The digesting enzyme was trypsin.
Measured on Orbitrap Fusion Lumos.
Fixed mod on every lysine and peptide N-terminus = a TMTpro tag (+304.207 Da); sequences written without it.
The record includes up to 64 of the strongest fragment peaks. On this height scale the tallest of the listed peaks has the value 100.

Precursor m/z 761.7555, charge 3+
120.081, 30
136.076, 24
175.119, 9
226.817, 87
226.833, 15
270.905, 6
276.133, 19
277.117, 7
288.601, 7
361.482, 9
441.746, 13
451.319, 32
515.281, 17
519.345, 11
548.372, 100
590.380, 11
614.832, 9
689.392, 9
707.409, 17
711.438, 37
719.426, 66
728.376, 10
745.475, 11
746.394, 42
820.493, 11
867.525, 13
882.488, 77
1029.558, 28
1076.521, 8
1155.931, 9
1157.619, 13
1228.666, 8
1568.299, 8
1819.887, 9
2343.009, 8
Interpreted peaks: 451.319: y1+, 548.372: y2+, 711.438: y3+, 867.525: y5+, 519.345: b2+, 590.380: b3+, 719.426: b4+, 882.488: b5+, 1029.558: b6+, 1157.619: b7+, 276.133: internal-FQ, 120.081: immonium F, 136.076: immonium Y
Potential peptides:
1. TIAEYFQATSGVYPK (confidence 99%)
Modifications: only the fixed ones
Theoretical neutral mass: 2282.2444 Da
Share of listed intensity explained: 58%
Bonds covered: 10 of 14
Residues the ladder does not order: T1-I2, A8-S10, G11-V12